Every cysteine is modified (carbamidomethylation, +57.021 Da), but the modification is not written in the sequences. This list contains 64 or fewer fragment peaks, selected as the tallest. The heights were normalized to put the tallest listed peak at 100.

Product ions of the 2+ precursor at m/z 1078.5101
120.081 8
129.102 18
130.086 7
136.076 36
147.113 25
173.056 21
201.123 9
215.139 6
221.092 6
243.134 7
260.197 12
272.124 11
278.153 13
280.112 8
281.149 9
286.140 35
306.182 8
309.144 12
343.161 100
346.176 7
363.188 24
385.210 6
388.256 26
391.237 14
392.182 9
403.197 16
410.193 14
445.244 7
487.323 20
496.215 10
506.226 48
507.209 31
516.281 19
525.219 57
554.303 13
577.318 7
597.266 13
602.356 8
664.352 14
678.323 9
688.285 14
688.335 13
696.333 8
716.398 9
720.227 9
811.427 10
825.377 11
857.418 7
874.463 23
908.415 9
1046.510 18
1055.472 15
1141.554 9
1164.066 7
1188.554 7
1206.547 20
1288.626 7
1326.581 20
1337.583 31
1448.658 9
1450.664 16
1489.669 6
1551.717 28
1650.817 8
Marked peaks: 147.113 y1 | 260.197 y2 | 388.256 y4 | 487.323 y5 | 602.356 y6 | 716.398 y7 | 874.463 y9 | 1046.510 y11 | 1206.547 y12 | 1337.583 y13 | 1450.664 y14 | 1551.717 y15 | 173.056 b1 | 286.140 b2 | 343.161 b3 | 506.226 b4 | 129.102 y1-H2O | 130.086 y1-NH3 | 688.335 b6-H2O | 201.123 internal VT | 215.139 internal TL | 221.092 internal GY | 272.124 internal DVG | 136.076 immonium Y
Top hit: (+43.01)-ELGYVTLMCGDGTNDVGALK [good, 90%]
Monoisotopic mass: 2154.9926 Da
Intensity explained: 52%
Bond coverage: 16 of 19
From protein: Endoplasmic reticulum transmembrane helix translocase (ATP13A1, Q9HD20)
Protein positions: 854-873

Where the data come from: The specimen is from Homo sapiens. The sample: clinical group: histologically normal; time: adult; material: monocytes; extract: basic reversed-phase peptide fractionation; method: basic reversed-phase fractionation, LTQ Orbitrap Elite; fraction: 12. Proteolysis was carried out with trypsin. Ions fragmented via HCD.